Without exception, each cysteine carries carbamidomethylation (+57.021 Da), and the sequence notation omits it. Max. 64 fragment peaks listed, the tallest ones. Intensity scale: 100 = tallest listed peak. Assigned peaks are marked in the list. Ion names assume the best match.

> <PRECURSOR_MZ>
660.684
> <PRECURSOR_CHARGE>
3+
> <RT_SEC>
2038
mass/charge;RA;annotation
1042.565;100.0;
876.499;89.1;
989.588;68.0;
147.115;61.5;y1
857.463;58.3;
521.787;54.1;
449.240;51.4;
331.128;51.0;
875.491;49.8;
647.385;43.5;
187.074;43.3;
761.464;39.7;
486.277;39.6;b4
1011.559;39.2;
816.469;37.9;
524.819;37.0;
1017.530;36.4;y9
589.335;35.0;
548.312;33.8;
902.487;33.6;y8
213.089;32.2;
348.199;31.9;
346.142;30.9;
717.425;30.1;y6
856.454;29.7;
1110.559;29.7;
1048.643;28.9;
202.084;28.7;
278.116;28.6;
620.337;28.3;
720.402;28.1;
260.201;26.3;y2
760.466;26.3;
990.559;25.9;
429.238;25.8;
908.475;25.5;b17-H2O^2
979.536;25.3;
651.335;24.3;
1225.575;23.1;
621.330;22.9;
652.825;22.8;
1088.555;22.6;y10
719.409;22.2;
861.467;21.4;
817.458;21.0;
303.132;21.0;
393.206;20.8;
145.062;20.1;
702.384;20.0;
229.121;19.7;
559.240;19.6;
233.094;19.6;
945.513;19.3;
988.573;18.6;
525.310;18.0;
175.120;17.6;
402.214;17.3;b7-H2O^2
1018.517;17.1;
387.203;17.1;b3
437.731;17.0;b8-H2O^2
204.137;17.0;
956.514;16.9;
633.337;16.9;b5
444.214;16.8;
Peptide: K(carb)SQVFSTAADGQTQVEIK
Confidence: 85%
Mods: carbamylation on K1 | Elemental formula: C84H138N24O31 | Calculated mass: 1978.9960 Da | Explained intensity: 17% | Bonds covered: 9 of 17 | Residues the ladder does not order: K1-Q3, S6-A8, G11-Q12, T13-E16

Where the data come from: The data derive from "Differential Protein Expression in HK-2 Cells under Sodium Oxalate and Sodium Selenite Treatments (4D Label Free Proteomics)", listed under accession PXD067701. Taxon: Homo sapiens. Conditions of this sample: strain: HK-2; material: cells; treatment: sodium oxalate. Digestion was done with trypsin. Fragmentation by HCD; spectra measured on Q Exactive.